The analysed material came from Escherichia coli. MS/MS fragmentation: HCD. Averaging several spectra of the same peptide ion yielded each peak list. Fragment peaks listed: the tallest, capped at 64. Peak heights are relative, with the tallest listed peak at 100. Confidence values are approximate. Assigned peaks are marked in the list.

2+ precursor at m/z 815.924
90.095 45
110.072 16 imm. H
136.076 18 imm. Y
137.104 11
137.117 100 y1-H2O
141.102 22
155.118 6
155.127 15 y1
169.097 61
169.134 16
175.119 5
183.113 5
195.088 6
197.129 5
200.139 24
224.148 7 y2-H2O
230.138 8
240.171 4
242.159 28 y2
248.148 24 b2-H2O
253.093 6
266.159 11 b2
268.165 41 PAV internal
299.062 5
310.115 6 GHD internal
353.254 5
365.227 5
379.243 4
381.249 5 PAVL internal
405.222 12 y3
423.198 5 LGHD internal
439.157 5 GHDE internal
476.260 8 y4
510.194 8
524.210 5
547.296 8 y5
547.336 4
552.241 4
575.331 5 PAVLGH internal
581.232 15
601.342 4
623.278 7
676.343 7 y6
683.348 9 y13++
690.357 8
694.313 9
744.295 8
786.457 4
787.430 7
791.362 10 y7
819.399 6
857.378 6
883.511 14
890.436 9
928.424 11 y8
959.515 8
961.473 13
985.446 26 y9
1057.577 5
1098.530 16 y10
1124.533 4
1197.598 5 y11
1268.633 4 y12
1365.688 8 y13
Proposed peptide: EK[Label:13C(6)15N(2)]PAVLGHDEAAYSK[Label:13C(6)15N(2)]
Certainty: almost certain
Chemical formula: C59[13C]12H111N15[15N]4O24 | Monoisotopic mass: 1629.8333 Da | Intensity explained: 51% | Backbone bonds with an ion: 13 of 14 | Protein: Peptidoglycan-associated lipoprotein (pal, P0A912) | Order not fixed by the main ion series: E1-K2